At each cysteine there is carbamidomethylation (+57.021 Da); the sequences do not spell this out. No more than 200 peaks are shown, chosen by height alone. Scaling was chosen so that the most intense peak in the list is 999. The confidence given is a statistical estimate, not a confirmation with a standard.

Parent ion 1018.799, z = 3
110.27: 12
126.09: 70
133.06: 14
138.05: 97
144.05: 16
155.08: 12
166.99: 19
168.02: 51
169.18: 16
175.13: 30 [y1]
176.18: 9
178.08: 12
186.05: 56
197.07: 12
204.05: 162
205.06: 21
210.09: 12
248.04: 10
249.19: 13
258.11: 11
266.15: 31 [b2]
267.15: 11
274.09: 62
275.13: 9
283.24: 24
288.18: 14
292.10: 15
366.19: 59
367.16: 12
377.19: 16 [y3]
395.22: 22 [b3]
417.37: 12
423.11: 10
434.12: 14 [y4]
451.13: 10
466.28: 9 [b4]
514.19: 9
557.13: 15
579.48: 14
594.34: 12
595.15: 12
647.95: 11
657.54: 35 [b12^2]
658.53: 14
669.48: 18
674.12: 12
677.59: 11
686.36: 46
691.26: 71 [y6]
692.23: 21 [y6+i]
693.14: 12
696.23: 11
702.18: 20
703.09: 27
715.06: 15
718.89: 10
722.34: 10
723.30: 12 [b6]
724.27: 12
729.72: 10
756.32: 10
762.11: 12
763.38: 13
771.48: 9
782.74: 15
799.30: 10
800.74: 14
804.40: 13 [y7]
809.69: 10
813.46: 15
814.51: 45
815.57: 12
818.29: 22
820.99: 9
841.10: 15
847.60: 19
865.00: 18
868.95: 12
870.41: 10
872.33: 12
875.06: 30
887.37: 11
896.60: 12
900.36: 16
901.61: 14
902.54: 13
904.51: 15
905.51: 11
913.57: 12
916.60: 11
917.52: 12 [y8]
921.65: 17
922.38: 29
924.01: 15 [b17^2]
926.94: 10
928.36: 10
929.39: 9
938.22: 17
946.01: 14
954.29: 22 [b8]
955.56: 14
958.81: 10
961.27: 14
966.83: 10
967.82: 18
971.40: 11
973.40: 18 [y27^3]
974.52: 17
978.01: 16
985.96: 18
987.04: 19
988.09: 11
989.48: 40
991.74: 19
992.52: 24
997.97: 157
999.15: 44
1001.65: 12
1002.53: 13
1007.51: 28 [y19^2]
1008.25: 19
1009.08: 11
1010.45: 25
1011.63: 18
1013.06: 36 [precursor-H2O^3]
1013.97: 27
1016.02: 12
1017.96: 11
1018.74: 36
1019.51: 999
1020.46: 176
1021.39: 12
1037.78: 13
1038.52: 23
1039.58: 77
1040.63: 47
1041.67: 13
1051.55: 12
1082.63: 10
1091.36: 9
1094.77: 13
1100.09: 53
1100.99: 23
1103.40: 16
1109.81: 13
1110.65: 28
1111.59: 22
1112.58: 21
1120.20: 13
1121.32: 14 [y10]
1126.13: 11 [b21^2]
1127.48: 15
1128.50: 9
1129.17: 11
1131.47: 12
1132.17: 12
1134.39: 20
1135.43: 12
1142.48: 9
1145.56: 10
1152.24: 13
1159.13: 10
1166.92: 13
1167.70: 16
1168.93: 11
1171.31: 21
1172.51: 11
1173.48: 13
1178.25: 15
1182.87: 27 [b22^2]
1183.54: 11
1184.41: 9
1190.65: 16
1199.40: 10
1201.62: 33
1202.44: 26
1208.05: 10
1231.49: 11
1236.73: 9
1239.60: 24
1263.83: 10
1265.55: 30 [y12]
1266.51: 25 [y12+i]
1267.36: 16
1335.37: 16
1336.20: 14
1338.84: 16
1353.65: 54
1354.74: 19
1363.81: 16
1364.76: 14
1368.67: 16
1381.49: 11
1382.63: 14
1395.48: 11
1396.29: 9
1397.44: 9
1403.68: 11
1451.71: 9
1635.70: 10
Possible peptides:
#1 HQEAQEACSSQGLILHGSGM(+15.99)LLPCGSDR - 99%
PTMs: oxidation on M20
Calculated mass: 3053.3753 Da
Matched intensity: 10%
Cleavages seen: 17 of 27
Source protein: Amyloid beta precursor like protein 1 (APLP1, P51693)
Precursor neutral mass: 3053.375 Da
Order taken from the database: Q5-E6, A7-C8, S10-G12, L13-H16, G19-M20, P23-C24, S26-D27

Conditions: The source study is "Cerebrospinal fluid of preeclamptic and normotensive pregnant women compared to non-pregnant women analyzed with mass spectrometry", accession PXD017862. The specimen is from Homo sapiens. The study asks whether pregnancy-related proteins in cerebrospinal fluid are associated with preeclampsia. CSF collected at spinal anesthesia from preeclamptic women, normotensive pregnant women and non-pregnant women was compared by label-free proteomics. Digestion protease: trypsin. For these measurements the instrument was Orbitrap Fusion Lumos and fragmentation was done by HCD. The fragment scans are low resolution (about ±0.5 m/z).